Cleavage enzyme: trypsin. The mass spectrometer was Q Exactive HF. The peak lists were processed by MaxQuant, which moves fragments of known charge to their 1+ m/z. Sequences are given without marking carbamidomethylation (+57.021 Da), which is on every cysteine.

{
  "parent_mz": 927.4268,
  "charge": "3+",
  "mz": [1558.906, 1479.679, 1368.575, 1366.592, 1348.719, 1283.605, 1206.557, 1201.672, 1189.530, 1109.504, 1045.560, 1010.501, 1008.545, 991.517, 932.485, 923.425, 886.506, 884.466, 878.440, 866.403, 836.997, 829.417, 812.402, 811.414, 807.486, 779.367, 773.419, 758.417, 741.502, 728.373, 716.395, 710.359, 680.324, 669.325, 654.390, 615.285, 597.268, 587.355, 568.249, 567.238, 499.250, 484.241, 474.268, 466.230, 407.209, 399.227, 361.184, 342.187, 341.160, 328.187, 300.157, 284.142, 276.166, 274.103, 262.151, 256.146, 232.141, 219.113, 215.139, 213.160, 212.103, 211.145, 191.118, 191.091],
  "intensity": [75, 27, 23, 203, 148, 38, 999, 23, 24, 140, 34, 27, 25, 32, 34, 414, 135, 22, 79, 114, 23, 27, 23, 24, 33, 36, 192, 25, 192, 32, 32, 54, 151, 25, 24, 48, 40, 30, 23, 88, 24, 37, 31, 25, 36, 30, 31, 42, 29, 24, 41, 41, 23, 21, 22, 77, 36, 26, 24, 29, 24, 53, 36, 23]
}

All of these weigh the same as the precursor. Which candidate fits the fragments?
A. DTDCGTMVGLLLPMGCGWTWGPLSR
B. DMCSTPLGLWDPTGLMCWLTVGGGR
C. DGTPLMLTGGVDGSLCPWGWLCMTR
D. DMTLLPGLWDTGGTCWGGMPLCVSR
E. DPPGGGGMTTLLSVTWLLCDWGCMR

C, that is, DGTPLMLTGGVDGSLCPWGWLCMTR. b and y ions matched in the spectrum: 1 for A, 1 for B, 15 for C, 2 for D and 1 for E.

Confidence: very high
Matched peaks: 211.145 [int. PL], 215.139 [int. LT], 256.146 [int. PW-CO], 274.103 [b3], 276.166 [y2], 284.142 [int. PW], 341.160 [int. PWG], 342.187 [int. PLM], 407.209 [y3], 466.230 [b5-H2O], 484.241 [b5], 567.238 [y4], 597.268 [b6-H2O], 615.285 [b6], 680.324 [y5], 710.359 [b7-H2O], 728.373 [b7], 811.414 [b8-H2O], 829.417 [b8], 866.403 [y6], 923.425 [y7], 1109.504 [y8], 1189.530 [y9-NH3], 1206.557 [y9], 1283.605 [b14-H2O], 1366.592 [y10], 1479.679 [y11]